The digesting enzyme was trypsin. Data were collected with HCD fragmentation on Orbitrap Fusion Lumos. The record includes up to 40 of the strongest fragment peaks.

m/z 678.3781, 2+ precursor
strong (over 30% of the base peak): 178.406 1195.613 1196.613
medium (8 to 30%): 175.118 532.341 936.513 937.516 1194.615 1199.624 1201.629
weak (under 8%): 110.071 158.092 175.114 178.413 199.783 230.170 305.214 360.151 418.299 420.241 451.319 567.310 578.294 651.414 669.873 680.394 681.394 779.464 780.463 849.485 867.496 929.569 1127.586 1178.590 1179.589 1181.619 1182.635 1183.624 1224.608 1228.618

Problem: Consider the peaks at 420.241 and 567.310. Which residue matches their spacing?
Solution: The difference is 147.069, which corresponds to phenylalanine (F), residue mass 147.068.

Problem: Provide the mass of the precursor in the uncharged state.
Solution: Take the m/z, subtract 1.00728, multiply what remains by 2, and you get 1354.742 Da.

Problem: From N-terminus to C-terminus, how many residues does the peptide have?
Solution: 9 residues in total.

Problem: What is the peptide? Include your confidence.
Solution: (tmtpro)-DFLVSISDR (prob. 98%)

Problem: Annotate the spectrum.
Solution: y1-NH3 at 158.092; y1 at 175.118; intact tag at 305.214; y3-NH3 at 360.151; b1 at 420.241; b2 at 567.310; parent-NH3++ at 669.873; b3 at 680.394; b4 at 779.464; y8 at 936.513